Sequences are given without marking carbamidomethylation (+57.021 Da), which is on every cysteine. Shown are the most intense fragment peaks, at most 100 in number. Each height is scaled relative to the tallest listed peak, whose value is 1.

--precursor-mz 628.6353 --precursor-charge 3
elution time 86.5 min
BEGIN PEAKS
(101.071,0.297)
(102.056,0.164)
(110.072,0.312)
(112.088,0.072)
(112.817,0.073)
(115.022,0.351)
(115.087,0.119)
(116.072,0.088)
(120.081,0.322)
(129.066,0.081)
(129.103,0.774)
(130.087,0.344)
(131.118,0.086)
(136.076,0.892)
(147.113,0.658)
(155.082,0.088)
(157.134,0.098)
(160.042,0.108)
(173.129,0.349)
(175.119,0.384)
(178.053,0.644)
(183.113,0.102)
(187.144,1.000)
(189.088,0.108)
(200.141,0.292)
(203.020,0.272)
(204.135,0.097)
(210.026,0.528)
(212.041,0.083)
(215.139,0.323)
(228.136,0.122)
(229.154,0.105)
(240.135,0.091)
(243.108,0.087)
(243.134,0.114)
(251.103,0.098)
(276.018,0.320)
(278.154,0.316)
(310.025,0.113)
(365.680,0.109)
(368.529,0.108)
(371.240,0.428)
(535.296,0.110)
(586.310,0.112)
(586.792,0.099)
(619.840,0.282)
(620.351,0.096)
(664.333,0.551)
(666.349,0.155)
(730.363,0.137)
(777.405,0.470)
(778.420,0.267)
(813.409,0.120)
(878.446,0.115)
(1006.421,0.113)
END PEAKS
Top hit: TIRPM[+15.9949]DM[+15.9949]ETIEASVMK [firm]
Mods: oxidation on M5 and oxidation on M7
Calculated monoisotopic mass: 1882.8839 Da
Matched intensity: 41%
Source protein: Pyruvate dehydrogenase E1 component subunit beta, mitochondrial (PDHB, P11177)
Species: Homo sapiens
Neutral mass: 1882.884 Da
Order not fixed by the main ion series: T1-I2, P4-D6, M7-E8, A12-V14
Ion assignments: 147.113 is y_1; 278.154 is y_2; 535.296 is y_5; 664.333 is y_6; 777.405 is y_7; 215.139 is b_2; 371.240 is b_3; 730.363 is b_6; 365.680 is b_6^2; 1006.421 is b_8; 129.103 is y_1-H2O; 130.087 is y_1-NH3; 187.144 is a_2; 102.056 is E immonium; 112.088 is R-NH3 immonium

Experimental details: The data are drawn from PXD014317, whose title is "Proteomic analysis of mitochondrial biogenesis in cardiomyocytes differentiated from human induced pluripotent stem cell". The study's record names Homo sapiens and Mus musculus. Digest: trypsin. Instrument = Q Exactive.